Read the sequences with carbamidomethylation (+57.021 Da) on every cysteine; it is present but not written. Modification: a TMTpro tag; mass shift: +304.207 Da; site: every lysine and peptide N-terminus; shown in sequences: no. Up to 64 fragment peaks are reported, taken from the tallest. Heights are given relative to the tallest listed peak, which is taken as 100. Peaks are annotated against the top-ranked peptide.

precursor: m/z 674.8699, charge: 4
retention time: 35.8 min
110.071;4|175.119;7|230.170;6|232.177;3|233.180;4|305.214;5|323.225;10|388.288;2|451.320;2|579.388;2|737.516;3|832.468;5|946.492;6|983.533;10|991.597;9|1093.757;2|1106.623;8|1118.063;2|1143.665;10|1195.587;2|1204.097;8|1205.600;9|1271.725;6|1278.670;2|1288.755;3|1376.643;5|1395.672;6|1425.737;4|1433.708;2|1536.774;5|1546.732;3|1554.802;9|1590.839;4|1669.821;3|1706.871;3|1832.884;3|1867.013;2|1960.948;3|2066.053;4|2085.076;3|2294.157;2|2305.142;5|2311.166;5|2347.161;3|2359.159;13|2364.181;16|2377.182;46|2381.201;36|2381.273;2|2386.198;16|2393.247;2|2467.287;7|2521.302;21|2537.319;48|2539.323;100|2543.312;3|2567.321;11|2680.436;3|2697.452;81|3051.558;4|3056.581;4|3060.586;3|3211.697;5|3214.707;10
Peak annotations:
  175.119 y1 +R
  991.597 y6
  1106.623 y7 +D
  1278.670 y9 +GD
  1425.737 y10 +F
  737.516 b1 +K
  1143.665 b4 +QYD
  1271.725 b5 +Q
  1590.839 b8 +FGD
  1536.774 y11-NH3
  305.214 intact tag
Interpretation: KQYDQFGDDKNQAAR
Confidence in the match: 90%
Formula: C99[13C]21H189N27[15N]6O36 | Share of listed intensity explained: 10% | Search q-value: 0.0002 | Protein: DnaJ (Hsp40) homolog, subfamily B, member 12 (Dnajb12, Q5FVC4) | Location: 169-183 | Species: Rattus norvegicus

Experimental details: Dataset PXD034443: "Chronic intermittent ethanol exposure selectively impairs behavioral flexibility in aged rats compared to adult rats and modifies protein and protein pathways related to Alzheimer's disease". The sample was prepared from Rattus norvegicus. The sample: material: hippocampus; time: aged (70 weeks old at start); tmt mix: ethanol gavage and water gavage rats; fraction: 6. Peptides were generated by digestion with trypsin. Measured on Q Exactive HF.